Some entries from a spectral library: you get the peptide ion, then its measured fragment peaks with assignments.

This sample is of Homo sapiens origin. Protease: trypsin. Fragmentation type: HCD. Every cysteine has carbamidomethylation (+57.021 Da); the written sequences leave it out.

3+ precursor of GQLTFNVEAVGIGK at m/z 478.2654
<peaks>
(120.081,404) <Imm-F>
(129.066,131)
(129.103,159) <y1-18>
(141.066,67)
(143.118,171) <AV-28 internal>
(147.113,84) <y1>
(152.035,114)
(169.061,393) <b2-17>
(171.114,99) <AV internal>
(186.088,726) <b2>
(186.124,259) <y2-18>
(187.109,52) <y2-17>
(187.144,86) <LT-28 internal>
(197.129,62) <LT-18 internal>
(204.135,653) <y2>
(214.119,69) <NV internal>
(215.140,143) <LT internal>
(221.129,239) <TF-28 internal>
(228.135,154) <AVG internal>
(229.119,56) <VE internal>
(237.159,50) <y5^2>
(249.124,87) <TF internal>
(254.150,81)
(262.119,206) <FN internal>
(282.146,82) <b3-17>
(299.173,182) <b3>
(313.224,96)
(316.167,98)
(317.219,181) <y3>
(339.167,100)
(339.205,49)
(343.162,52) <NVE internal>
(357.177,103) <EAVG internal>
(361.190,56) <FNV internal>
(363.166,104) <TFN internal>
(365.183,63)
(374.241,932) <y4>
(382.211,90) <b4-18>
(400.220,145) <b4>
(442.273,51)
(445.203,52)
(454.973,108)
(470.261,53)
(473.309,516) <y5>
(495.835,220)
(512.249,51)
(529.277,110) <b5-18>
(544.347,999) <y6>
(547.288,58) <b5>
(609.268,65)
(626.297,101)
(627.284,81)
(643.320,132) <b6-18>
(644.310,160) <b6-17>
(655.379,274) <y7-18>
(661.331,147) <b6>
(673.389,868) <y7>
(725.362,53)
(742.394,57) <b7-18>
(743.378,84) <b7-17>
(760.400,86) <b7>
(772.459,211) <y8>
(886.499,153) <y9>
(1033.568,62) <y10>
</peaks>
ID confidence: secure, 99%

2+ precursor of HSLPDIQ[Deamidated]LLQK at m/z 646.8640
<peaks>
(110.071,884) <Imm-H>
(120.080,398)
(129.102,347) <y1-18>
(130.086,187) <y1-17>
(131.081,103)
(147.113,293) <y1>
(152.081,87)
(155.081,150)
(175.119,248)
(187.107,854)
(197.103,175) <a2>
(197.128,124)
(204.133,120)
(207.087,168) <b2-18>
(213.086,123) <PD internal>
(215.102,199)
(225.098,999) <b2>
(240.133,110)
(242.149,131) <LQ internal>
(243.133,93) <IQ[Deamidated] internal>
(244.165,392)
(257.160,273) <y2-18>
(258.144,401) <y2-17>
(275.171,272) <y2>
(279.061,93)
(290.160,455)
(302.160,245)
(306.090,128)
(308.171,99)
(319.175,105)
(320.170,163) <b3-18>
(326.170,191) <LPD internal>
(338.181,358) <b3>
(388.254,242) <y3>
(438.234,100)
(455.212,337) <PDIQ[Deamidated] internal>
(474.281,89)
(501.338,160) <y4>
(510.806,114)
(522.248,86)
(540.300,107)
(550.258,188) <b5>
(568.296,424) <PDIQ[Deamidated]L internal>
(575.330,126)
(630.380,118) <y5>
(653.386,109)
(663.343,135) <b6>
(681.380,213) <PDIQ[Deamidated]LL internal>
(704.372,105)
(743.468,95) <y6>
(774.376,109) <b7-18>
(792.387,537) <b7>
(833.413,138)
(887.459,128) <b8-18>
(890.413,91)
(905.470,289) <b8>
(948.439,315)
(955.544,447) <y8>
(1018.552,91) <b9>
(1020.605,185)
(1059.470,94)
(1068.627,172) <y9>
(1077.481,400)
(1155.660,195) <y10>
</peaks>
ID confidence: secure, 99%

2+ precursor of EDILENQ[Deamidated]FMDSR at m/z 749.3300
<peaks>
(155.081,14)
(158.092,39) <y1-17>
(175.119,81) <y1>
(181.061,126)
(199.071,128)
(199.089,11)
(199.180,74) <IL-28 internal>
(201.122,42) <DI-28 internal>
(215.138,60) <LE-28 internal>
(217.082,70) <a2>
(226.082,39) <EN-18 internal>
(227.066,337) <b2-18>
(227.089,12)
(227.175,38) <IL internal>
(229.118,41) <DI internal>
(241.081,14)
(243.134,137) <LE internal>
(244.092,55) <EN internal>
(245.076,575) <b2>
(245.122,48) <y2-17>
(262.151,999) <y2>
(294.144,86)
(312.155,184)
(330.166,41) <a3>
(338.097,24)
(340.150,157) <b3-18>
(342.202,14) <DIL internal>
(355.124,26)
(356.109,40)
(357.175,26) <LEN internal>
(358.160,298) <b3>
(373.140,28)
(374.122,29)
(377.177,146) <y3>
(391.160,36) <NQ[Deamidated]F internal>
(425.238,85)
(441.196,12)
(443.249,11) <a4>
(453.232,62) <b4-18>
(471.245,14) <b4>
(486.221,23) <LENQ[Deamidated] internal>
(487.206,36)
(502.194,27)
(508.218,146) <y4>
(600.288,25) <b5>
(655.286,425) <y5>
(697.309,11) <b6-17>
(766.321,78) <y6-18>
(784.328,185) <y6>
(825.367,52) <b7-18>
(863.357,12)
(880.361,13) <y7-18>
(881.350,83) <y7-17>
(898.371,470) <y7>
(992.378,23)
(1009.401,178) <y8-18>
(1026.442,12)
(1027.414,490) <y8>
(1038.386,32)
(1104.483,12)
(1105.469,13)
(1123.469,15) <y9-17>
(1140.498,299) <y9>
(1253.570,31) <y10>
</peaks>
ID confidence: probable, 95%

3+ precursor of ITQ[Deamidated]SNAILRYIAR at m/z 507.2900
<peaks>
(110.071,16)
(110.923,20)
(120.081,201)
(129.102,170)
(130.086,81)
(136.076,112) <Imm-Y>
(142.122,205)
(147.113,96)
(150.058,44)
(152.107,21)
(169.133,92)
(175.119,155) <y1>
(176.396,15)
(183.511,18)
(187.144,167) <a2>
(197.128,47) <b2-18>
(203.103,28) <TQ[Deamidated]-28 internal>
(213.087,118) <TQ[Deamidated]-18 internal>
(215.139,93) <b2>
(217.137,261)
(231.096,22) <TQ[Deamidated] internal>
(235.107,25)
(238.705,18)
(240.134,24)
(244.443,17)
(245.132,301)
(249.123,29)
(258.146,79)
(263.142,279)
(273.120,25) <SNA internal>
(276.153,25)
(277.118,27)
(278.093,16)
(307.379,17)
(313.112,27)
(316.253,20)
(318.156,34)
(357.950,21)
(375.884,23)
(376.128,19)
(384.151,28)
(420.993,27)
(423.223,103)
(438.726,25)
(488.304,86) <y8^2>
(522.307,29) <y4>
(545.331,79) <y9^2>
(588.845,383) <y10^2>
(617.289,26)
(635.304,109)
(644.361,105) <y11-18^2>
(653.366,951) <y11^2>
(661.378,36) <y5-17>
(681.878,28)
(682.379,101)
(694.885,38) <y12-18^2>
(703.890,999) <y12^2>
(708.883,110)
(710.204,25)
(760.358,25)
(774.466,70) <y6-17>
(834.049,27)
(888.546,43)
(897.570,30)
</peaks>
ID confidence: secure, 99%